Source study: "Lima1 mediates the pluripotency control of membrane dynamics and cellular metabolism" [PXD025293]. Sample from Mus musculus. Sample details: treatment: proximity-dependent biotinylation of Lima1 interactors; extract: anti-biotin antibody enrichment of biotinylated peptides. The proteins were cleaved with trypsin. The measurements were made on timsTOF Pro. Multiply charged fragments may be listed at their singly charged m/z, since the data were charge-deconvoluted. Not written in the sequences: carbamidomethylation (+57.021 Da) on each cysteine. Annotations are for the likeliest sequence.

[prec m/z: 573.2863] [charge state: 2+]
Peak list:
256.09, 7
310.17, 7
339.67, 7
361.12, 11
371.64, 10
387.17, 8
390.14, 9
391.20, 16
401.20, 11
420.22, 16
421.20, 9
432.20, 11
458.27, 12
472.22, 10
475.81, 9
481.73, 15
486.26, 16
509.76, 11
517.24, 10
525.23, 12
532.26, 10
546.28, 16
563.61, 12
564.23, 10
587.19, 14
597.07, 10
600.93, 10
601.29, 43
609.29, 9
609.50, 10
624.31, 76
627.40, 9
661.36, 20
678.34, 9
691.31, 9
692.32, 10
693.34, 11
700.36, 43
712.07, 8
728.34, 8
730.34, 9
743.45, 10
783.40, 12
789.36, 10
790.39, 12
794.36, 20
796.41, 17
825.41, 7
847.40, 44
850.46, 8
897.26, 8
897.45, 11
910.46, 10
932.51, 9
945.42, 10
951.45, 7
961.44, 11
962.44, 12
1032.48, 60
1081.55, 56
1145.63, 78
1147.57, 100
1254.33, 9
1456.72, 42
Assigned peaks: y2 +YK 310.17 | y4 +YQ 601.29 | y5 +V 700.36 | y6 +M[+15.9949] 847.40 | y7 +N 961.44 | y8 +A 1032.48 | y3-H2O 420.22 | y3-NH3 421.20 | y6-CH4SO 783.40 | y7-CH4SO 897.45 | b6-NH3 691.31 | y7 isotope 962.44
First choice: LANM[+15.9949]VYQYK - 0.99
Modified residues: oxidation on M4; Formula: C52H80N12O15S; Precursor mass error: -0.6 ppm; Share of listed intensity explained: 24%; Backbone bonds with an ion: 6 of 8; Species: Mus musculus; Cleavage: one end was not made by the enzyme; Stretches of unproven order: Y6-Q7, Y8-K9